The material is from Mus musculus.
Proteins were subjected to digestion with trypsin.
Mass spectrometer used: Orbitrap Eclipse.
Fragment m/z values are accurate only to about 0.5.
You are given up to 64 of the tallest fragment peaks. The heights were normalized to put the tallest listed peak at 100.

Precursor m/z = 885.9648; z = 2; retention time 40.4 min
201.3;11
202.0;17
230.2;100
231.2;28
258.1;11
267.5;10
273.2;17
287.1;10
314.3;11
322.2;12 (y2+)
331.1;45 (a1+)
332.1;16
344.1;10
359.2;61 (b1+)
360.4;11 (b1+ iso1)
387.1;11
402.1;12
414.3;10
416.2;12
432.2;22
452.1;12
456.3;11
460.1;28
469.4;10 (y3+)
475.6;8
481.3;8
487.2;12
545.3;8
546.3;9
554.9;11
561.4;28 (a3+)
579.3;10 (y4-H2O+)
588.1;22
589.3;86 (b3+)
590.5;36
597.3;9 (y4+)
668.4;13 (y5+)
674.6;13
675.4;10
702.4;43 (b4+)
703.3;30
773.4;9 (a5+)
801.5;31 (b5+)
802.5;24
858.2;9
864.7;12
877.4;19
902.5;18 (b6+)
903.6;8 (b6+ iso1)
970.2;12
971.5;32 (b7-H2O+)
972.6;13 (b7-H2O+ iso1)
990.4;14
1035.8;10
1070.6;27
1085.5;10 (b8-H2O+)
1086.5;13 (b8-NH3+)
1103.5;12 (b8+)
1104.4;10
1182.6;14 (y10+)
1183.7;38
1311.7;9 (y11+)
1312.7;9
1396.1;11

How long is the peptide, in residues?
Its length is 13 residues.

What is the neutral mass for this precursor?
1769.915 Da, calculated as (m/z − 1.00728) × 2.

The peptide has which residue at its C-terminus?
That is arginine (R).

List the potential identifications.
[TMT6plex]-ETEIVTSNAQFFR [0.99]

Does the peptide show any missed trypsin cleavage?
No missed cleavages.